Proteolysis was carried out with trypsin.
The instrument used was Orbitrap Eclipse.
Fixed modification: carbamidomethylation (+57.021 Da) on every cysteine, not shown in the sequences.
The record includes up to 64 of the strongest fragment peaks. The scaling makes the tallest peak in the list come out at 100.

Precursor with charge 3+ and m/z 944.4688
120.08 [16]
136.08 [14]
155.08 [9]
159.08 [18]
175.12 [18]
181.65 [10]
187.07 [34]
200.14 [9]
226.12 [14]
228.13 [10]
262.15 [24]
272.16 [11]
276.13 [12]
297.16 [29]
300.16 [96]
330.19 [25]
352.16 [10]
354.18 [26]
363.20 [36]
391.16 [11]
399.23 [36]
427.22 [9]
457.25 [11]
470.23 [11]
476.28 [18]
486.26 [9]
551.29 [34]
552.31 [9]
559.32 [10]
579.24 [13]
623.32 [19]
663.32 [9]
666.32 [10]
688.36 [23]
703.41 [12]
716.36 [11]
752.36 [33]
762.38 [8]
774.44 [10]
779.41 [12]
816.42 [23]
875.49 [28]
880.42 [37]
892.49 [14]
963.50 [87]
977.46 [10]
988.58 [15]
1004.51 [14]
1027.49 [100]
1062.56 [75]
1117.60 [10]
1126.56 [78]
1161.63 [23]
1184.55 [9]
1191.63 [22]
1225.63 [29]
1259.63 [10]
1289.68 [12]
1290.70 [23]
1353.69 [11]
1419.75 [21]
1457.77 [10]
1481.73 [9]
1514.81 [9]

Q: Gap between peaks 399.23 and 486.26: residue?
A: Delta = 87.03; match: serine (S) (residue mass 87.03).

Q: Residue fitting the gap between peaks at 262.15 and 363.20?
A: Gap 101.05: threonine (T), residue mass 101.05.

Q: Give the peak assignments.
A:
mz,ion
175.12,y1
262.15,y2
363.20,y3
476.28,y4
623.32,y5
752.36,y6
880.42,y7
1027.49,y8
1126.56,y9
1225.63,y10
1353.69,y11
187.07,b2
300.16,b3
399.23,b4
486.26,b5
977.46,b9
559.32,y5-CH4SO
688.36,y6-CH4SO
816.42,y7-CH4SO
1062.56,y9-CH4SO
1161.63,y10-CH4SO
1289.68,y11-CH4SO
1457.77,y13-CH4SO
716.36,b7-H2O
159.08,a2
272.16,a3
155.08,internal-GP
200.14,internal-QV-CO
226.12,internal-GPA
228.13,internal-QV
276.13,internal-FQ
297.16,internal-PAQ
354.18,internal-GPAQ
391.16,internal-FQD
120.08,immonium F
136.08,immonium Y

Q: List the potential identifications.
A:
- DALVSTFQDLYGPAQVVFQEM(+15.99)ITSR | almost certain, 99%

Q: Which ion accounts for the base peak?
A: m/z 1027.49 is assigned as y8, that is, the last 8 residues (FQEMITSR), charge 1+.

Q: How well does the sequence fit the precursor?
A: We calculate m/z 944.4689, so the error is -0.1 ppm.